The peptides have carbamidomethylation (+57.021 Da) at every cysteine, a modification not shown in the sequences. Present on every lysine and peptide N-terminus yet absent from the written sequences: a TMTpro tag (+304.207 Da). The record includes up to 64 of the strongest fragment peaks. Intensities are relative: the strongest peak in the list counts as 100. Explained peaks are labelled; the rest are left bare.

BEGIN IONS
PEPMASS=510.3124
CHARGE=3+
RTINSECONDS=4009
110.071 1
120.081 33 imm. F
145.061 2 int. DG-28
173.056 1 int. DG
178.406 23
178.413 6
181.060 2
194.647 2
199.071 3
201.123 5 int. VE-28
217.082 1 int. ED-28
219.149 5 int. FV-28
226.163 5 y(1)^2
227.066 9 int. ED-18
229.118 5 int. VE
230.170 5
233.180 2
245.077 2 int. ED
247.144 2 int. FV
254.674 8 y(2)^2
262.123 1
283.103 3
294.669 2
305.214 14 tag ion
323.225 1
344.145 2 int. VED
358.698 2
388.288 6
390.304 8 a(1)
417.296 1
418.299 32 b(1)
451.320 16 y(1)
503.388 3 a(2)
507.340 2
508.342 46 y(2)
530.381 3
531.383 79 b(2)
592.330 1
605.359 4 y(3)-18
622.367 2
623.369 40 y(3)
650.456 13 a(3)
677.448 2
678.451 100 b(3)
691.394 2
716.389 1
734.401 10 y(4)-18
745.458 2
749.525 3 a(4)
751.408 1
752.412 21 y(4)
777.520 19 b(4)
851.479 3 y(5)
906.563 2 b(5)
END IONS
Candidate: ILFVEDGK (0.99)
Cleavages seen: 7 of 7
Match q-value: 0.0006
Protein: AP-1 complex subunit beta-1 (AP1B1, Q10567)
Position in protein: 833-840
Precursor neutral mass: 1527.915 Da
Specificity: one end was not made by the enzyme

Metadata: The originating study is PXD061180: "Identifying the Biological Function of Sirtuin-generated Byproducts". The sample derives from Homo sapiens. Recorded for this sample: strain: HCT116; material: cell lysate; extract: soluble fraction after 48-58 °C heat gradient; multiplexed treatments: water control, O-acetyl-ADP-ribose, ADP-ribose, nicotinamide, NAD, AMP (1 mM each). Peptides were produced with trypsin as the protease. Fragmentation: HCD; instrument: Orbitrap Fusion Lumos.